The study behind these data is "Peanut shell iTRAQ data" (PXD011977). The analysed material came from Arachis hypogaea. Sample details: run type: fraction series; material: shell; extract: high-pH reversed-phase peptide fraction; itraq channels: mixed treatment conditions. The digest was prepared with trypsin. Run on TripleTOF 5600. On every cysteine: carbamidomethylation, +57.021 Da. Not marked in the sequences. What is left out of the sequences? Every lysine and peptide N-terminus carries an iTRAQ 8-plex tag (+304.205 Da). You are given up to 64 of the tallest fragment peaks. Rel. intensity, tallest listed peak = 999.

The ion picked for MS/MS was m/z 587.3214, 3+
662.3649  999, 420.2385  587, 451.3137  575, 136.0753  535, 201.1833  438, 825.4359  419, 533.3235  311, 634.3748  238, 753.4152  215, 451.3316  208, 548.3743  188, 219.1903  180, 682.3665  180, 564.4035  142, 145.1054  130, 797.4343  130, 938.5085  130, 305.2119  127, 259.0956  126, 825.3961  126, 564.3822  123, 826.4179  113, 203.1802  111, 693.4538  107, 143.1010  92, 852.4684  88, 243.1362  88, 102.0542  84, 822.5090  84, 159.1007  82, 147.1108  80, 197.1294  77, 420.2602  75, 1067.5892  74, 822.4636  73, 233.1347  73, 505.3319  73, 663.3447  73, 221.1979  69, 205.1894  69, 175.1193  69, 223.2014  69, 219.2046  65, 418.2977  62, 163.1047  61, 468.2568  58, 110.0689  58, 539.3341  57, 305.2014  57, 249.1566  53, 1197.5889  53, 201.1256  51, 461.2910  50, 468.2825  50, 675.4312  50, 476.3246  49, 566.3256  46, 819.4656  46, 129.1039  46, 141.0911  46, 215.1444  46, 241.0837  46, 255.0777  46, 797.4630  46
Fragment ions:
451.3137 y1
564.4035 y2
693.4538 y3
468.2825 y5²⁺
420.2385 b1
533.3235 b2
662.3649 b3
825.4359 b4
938.5085 b5
675.4312 y3-H2O
505.3319 a2
634.3748 a3
797.4343 a4
102.0542 Imm-E
136.0753 Imm-Y
305.2119 whole tag
Proposed peptide: DLEYIEELK, almost certain, 99%
Chemical formula: C66[13C]14H130N16[15N]2O25
Cleavages seen: 8 of 8
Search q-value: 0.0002